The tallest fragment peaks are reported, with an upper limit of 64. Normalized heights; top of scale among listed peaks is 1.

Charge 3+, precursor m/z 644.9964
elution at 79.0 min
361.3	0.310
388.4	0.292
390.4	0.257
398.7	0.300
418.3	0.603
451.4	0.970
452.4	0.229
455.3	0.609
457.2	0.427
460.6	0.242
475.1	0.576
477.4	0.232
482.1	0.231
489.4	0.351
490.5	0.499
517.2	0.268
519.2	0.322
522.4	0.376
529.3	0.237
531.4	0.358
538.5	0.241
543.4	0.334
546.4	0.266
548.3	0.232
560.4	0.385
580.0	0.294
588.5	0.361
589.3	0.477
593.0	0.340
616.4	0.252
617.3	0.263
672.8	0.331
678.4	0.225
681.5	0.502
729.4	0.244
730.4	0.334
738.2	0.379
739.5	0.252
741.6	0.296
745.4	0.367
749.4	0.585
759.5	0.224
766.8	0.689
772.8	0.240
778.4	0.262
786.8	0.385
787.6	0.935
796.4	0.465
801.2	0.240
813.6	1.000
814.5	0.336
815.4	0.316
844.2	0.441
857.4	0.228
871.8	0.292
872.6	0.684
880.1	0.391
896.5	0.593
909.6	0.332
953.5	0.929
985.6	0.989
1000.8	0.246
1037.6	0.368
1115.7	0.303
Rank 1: [iTRAQ8plex]-GLYSALAGFC[Carbamidomethyl]DIGER
Confidence in the match: high
Lower-ranked matches: none in contention
Modifications: an iTRAQ 8-plex tag on the N-terminus and carbamidomethylation on C10 | Intensity explained: 22% | Cleavages seen: 7 of 14 | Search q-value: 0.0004 | Precursor neutral mass: 1931.967 Da
Peak annotations: [(953.5, "y8"), (896.5, "y7"), (749.4, "y6"), (589.3, "y5"), (880.1, "b14^2"), (786.8, "y14^2 or b12^2"), (1037.6, "b8"), (593.0, "b9^2"), (909.6, "b6"), (672.8, "b10^2"), (519.2, "b8^2"), (361.3, "y3"), (477.4, "y8^2")]

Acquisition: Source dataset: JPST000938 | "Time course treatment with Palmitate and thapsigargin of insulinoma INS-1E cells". Sample: Rattus rattus. The sample: material: INS-1E insulinoma cells; strain: INS-1E. The digestion used trypsin. Fragmentation by CID; spectra measured on LTQ Orbitrap Velos. Fragment tolerance: 0.5 m/z.